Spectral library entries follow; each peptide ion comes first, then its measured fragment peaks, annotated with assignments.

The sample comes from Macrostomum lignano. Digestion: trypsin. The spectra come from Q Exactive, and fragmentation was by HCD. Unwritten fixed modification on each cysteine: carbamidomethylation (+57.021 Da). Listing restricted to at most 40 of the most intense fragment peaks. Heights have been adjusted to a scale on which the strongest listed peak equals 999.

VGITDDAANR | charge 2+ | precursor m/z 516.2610
    '101.0715','141'
    '104.1076','58'
    '105.0664','54'
    '129.0661','100'
    '129.1024','282' <a2>
    '130.0865','107'
    '143.1181','155' <int GI-CO>
    '147.1129','114'
    '157.0973','225' <b2>
    '171.1129','72' <int GI>
    '173.1287','130'
    '175.1192','250' <y1>
    '184.0735','82'
    '185.0921','73'
    '187.1441','78' <int IT-CO>
    '196.1447','97'
    '197.1287','188' <int IT-H2O>
    '201.1237','87'
    '210.0275','56'
    '214.1553','110'
    '215.1395','92' <int IT>
    '216.0982','74'
    '225.1236','67'
    '240.1343','58'
    '258.1451','64'
    '272.1600','66' <int GIT>
    '360.1996','88' <y3>
    '362.2036','98'
    '396.1873','61'
    '431.2365','507' <y4>
    '546.2636','437' <y5>
    '547.2787','64'
    '599.3165','62'
    '646.3547','56'
    '661.2907','463' <y6>
    '717.3898','77'
    '762.3387','999' <y7>
    '846.4338','53'
    '875.4227','91' <y8>
    '932.4443','409' <y9>
P(correct): 0.99